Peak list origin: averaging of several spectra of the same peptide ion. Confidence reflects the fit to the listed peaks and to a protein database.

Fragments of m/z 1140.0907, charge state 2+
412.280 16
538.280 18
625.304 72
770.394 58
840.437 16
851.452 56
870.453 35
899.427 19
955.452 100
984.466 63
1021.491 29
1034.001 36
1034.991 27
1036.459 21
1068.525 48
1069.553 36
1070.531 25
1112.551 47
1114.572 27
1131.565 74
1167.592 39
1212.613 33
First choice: IVVAGGDGTVGWVLGC[Carbamidomethyl]LSDLYK (good)
Modified residues: carbamidomethylation on C16 | Molecular formula: C103H163N25O31S | Calculated mass: 2278.1668 Da | Backbone bonds with an ion: 7 of 21 | Order not fixed by the main ion series: I1-V2, A4-T9, V10-W12, L14-L17, D19-K22
Assignments:
538.28	y4
625.30	y5
770.39	b9
851.45	b10-H2O
984.47	y19++
1034.00	y20++
1068.53	y9
1112.55	b12
1131.57	precursor-NH3++
1167.59	y10

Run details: The analysed material came from Zea mays. The method of fragmentation was CID.